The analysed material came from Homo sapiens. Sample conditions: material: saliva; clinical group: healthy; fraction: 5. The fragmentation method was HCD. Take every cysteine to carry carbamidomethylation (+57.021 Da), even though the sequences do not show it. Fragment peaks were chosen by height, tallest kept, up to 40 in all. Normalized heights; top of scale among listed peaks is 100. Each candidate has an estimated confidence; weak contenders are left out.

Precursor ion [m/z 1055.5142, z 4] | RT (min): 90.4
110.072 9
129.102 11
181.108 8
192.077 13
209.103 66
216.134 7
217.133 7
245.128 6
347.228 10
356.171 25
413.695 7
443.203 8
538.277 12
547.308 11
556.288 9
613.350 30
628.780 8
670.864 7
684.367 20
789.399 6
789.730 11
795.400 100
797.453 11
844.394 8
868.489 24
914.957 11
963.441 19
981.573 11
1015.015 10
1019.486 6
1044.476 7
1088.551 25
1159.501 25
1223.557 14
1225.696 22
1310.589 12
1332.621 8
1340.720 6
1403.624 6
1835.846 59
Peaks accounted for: imm(H) 110.072, internal AH-CO 181.108, internal AH 209.103, internal SK 216.134, internal PF-CO 217.133, internal PF 245.128, y3 347.228, internal AHF 356.171, internal AHFS 443.203, y5 547.308, y11^2 613.350, y12^2 670.864, y6 684.367, y22^3 795.400, y7 797.453, y8 868.489, y17^2 914.957, y9 981.573, y19^2 1015.015, y20^2 1088.551, y11 1225.696, y12 1340.720
Putative IDs:
  INGNCTGIKIYVSDDGKAHFSISNSAEDPFIAIHAESKL: 90%
Calculated monoisotopic mass: 4218.0692 Da
Precursor mass error: -9.8 ppm
Explained intensity: 64%
Bond coverage: 12 of 38
Precursor neutral mass: 4218.028 Da
Residues whose order the peaks leave open: I1-K17, A18-H19, S21-I22, S23-E27, P29-F30, A35-E36, S37-L39